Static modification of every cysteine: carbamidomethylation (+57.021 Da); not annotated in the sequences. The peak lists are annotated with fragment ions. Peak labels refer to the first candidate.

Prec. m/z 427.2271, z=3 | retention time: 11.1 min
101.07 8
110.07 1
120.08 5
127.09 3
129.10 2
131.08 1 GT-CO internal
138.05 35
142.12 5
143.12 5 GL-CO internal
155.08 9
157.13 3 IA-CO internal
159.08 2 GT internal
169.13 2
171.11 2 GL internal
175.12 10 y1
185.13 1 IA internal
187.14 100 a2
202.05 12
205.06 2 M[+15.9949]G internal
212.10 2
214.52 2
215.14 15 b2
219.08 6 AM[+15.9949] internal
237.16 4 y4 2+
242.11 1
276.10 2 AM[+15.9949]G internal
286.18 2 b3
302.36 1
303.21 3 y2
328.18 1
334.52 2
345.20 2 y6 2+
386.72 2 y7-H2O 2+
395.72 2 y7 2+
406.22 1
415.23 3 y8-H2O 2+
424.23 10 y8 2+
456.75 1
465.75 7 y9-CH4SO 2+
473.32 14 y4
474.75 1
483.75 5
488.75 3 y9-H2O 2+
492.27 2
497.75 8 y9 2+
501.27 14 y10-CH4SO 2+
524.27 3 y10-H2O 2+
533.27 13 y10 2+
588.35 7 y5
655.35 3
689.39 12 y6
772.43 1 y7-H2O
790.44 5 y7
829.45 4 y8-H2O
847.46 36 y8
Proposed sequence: TIAM[+15.9949]GTTDGLKR
Match probability: 99%
Modifications: oxidation on M4; Chemical formula: C52H94N16O19S; Cleavages seen: 9 of 11; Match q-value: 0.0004; Protein's organism: Legionella pneumophila; Residues the ladder does not order: T1-I2, G9-L10

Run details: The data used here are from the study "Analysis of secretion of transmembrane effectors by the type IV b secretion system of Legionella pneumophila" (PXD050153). The sample was obtained from Legionella pneumophila. Sucrose gradient membrane fractionation into 12 fractions, optional 8 M urea extraction, SDS-PAGE, in-gel trypsin/chymotrypsin digestion; Easy-nLC 1200 reversed phase 57 or 87 min gradient, Q Exactive HF data-dependent HCD. enzyme=trypsin. Fragmentation | HCD.